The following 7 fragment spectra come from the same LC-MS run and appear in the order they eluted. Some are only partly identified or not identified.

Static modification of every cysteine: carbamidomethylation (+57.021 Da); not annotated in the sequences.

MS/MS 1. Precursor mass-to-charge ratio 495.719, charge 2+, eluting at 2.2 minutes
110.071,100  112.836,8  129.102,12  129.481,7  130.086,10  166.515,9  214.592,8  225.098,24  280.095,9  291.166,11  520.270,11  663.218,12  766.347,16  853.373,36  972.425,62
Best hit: HSMDQTGSK
Probability: 0.90
Peak annotations:
* 110.07 = H immonium
* 129.10 = y1-H2O
* 130.09 = y1-NH3
* 225.10 = b2
* 291.17 = y3
* 520.27 = y5
* 766.35 = y7
* 853.37 = y8

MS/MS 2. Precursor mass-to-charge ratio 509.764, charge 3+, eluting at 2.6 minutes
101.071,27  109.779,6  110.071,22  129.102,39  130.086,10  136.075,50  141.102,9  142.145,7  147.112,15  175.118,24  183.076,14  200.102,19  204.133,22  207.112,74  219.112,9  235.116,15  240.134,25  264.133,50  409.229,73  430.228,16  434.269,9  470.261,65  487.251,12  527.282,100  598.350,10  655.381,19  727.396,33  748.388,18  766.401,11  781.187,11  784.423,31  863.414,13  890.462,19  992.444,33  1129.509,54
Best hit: not identified

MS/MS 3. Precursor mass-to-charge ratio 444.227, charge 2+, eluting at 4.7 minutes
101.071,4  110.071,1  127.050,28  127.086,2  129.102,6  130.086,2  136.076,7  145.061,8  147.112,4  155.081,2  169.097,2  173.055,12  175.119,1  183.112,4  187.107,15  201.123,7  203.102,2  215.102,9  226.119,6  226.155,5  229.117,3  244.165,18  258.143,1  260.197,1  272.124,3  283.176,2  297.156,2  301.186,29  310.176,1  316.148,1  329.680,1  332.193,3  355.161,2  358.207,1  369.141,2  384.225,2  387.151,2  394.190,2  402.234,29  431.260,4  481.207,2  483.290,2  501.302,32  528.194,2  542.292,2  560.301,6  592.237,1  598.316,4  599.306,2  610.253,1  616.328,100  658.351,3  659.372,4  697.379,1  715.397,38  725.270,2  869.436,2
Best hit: GDVDVTGPK
Probability: 0.98
Peak annotations:
* 127.09 = internal-GP-CO
* 129.10 = y1-H2O
* 130.09 = y1-NH3
* 145.06 = a2
* 147.11 = y1
* 155.08 = internal-GP
* 173.06 = b2
* 183.11 = internal-VT-H2O
* 187.11 = internal-DV-CO
* 201.12 = internal-VT
* 215.10 = internal-DV
* 226.16 = y2-H2O
* 244.17 = y2
* 258.14 = internal-VTG
* 272.12 = b3
* 283.18 = y3-H2O
* 301.19 = y3
* 316.15 = internal-DVT
* 369.14 = b4-H2O
* 384.23 = y4-H2O
* 387.15 = b4
* 402.23 = y4
* 483.29 = y5-H2O
* 501.30 = y5
* 598.32 = y6-H2O
* 599.31 = y6-NH3
* 616.33 = y6
* 697.38 = y7-H2O
* 715.40 = y7

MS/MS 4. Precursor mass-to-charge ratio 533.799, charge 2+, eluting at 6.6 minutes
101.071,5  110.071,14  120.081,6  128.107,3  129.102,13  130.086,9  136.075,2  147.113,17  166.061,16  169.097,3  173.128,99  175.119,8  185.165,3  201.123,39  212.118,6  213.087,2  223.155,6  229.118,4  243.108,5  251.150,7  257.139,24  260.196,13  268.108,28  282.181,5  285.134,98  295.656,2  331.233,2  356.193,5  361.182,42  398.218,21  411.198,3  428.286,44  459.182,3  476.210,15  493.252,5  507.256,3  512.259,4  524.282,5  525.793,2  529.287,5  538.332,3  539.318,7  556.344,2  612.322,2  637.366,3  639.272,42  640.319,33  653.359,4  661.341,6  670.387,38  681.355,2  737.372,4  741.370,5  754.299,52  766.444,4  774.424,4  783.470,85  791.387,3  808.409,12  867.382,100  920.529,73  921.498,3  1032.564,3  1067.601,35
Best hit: no confident match

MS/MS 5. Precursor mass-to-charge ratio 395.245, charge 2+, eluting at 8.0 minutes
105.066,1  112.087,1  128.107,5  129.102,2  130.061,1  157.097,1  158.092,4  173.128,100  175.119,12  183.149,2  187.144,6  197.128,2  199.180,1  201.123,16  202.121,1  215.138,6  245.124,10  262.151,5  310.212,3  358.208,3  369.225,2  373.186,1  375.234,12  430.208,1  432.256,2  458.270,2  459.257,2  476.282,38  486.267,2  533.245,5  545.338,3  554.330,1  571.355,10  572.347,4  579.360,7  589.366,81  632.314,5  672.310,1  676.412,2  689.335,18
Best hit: SILTISR
Probability: 0.85
Peak annotations:
* 112.09 = R-NH3 immonium
* 158.09 = y1-NH3
* 173.13 = a2
* 175.12 = y1
* 187.14 = internal-LT-CO
* 197.13 = internal-LT-H2O
* 201.12 = b2
* 215.14 = internal-LT
* 245.12 = y2-NH3
* 262.15 = y2
* 358.21 = y3-NH3
* 375.23 = y3
* 458.27 = y4-H2O
* 459.26 = y4-NH3
* 476.28 = y4
* 571.36 = y5-H2O
* 589.37 = y5

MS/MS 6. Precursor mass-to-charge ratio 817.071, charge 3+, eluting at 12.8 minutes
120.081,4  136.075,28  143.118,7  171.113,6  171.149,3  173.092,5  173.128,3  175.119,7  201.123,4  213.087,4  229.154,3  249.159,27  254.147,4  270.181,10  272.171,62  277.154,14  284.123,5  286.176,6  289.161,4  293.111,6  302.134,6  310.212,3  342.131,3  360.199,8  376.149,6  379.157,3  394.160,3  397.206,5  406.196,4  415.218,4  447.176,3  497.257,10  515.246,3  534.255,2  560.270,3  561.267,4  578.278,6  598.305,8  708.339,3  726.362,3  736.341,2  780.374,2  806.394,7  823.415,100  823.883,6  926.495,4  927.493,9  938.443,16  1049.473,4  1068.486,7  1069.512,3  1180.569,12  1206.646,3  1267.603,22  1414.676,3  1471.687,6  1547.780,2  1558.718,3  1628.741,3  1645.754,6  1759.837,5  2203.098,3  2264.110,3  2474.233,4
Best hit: unknown

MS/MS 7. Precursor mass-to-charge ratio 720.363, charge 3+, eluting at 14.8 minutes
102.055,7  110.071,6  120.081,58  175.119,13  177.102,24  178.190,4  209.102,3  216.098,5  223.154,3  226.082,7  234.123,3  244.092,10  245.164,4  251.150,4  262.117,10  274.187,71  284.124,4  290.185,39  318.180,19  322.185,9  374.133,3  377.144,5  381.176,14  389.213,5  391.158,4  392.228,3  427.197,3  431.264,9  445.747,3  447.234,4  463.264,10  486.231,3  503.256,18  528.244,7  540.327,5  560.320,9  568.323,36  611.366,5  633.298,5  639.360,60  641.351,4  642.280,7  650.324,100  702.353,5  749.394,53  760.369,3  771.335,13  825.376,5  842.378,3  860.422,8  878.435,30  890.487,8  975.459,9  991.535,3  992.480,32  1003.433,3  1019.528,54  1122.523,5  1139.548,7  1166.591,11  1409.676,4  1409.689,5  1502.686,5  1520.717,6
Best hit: unidentified

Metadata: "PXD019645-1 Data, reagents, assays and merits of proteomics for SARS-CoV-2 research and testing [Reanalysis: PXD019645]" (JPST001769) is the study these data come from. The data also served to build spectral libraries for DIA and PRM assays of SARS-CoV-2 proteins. Digest: trypsin. The data come from Orbitrap Fusion Lumos.